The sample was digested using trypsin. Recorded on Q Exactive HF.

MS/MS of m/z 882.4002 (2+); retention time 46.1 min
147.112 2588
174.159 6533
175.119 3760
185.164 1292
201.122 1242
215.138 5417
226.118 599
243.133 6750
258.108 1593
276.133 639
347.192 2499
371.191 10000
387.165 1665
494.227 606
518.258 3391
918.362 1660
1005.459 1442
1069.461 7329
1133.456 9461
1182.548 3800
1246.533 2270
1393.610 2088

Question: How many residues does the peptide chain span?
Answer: It has 14 residues.

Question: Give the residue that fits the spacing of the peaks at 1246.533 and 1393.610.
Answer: The peaks are 147.077 apart, matching phenylalanine (F) with residue mass 147.068.

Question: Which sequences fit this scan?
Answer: IEQFLSQNM[+15.9949]YM[+15.9949]AEK [99%]

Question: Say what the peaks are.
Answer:
- 371.19: b3
- 1133.46: y9
- 1069.46: y9-CH4SO
- 243.13: b2
- 215.14: a2
- 1182.55: y10-CH4SO
- 518.26: b4
- 147.11: y1
- 347.19: y3
- 1246.53: y10
- 1393.61: y11
- 918.36: y7
- 258.11: int EQ
- 201.12: int LS
- 276.13: int QF
- 494.23: y4

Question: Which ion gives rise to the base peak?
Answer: The identity of the m/z 371.191 peak is b3: the first 3 residues (IEQ), charge 1+.

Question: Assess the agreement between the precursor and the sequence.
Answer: theoretical_mz=882.4026; error=-2.7 ppm.

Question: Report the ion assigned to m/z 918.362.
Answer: m/z 918.362 = y7; the last 7 residues (NMYMAEK), charge 1+.